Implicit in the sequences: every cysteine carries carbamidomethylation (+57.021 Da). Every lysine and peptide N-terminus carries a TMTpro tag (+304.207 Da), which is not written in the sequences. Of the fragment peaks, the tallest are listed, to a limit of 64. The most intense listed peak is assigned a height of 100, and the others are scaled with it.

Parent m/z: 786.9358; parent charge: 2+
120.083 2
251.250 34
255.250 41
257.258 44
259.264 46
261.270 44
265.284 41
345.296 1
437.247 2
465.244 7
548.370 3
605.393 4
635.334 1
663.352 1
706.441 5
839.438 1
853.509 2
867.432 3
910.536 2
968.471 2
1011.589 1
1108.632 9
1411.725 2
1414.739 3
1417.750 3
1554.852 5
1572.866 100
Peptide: CPTGFTGPK
Assignment confidence: 0.90
Modifications: only the fixed ones; Theoretical neutral mass: 1571.8627 Da; Bonds covered: 7 of 8; Precursor neutral mass: 1571.857 Da
Marked peaks: {"precursor": 1572.866, "y8": 1108.632, "b1": 465.244, "y4": 706.441, "y3": 605.393, "b5": 867.432, "y2": 548.370, "b6": 968.471, "imm(F)": 120.083, "y5": 853.509, "a1": 437.247, "y6": 910.536, "a5": 839.438, "b3": 663.352, "y7": 1011.589}

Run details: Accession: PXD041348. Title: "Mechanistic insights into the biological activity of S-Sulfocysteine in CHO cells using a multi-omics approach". Source organism: Cricetulus griseus. Sample details: run type: fraction series; strain: CHO-K1 GS; material: cells; extract: tryptic peptides, high pH reversed-phase fraction; fraction: fraction 4. Protease used: trypsin. The peptides were measured on timsTOF Pro.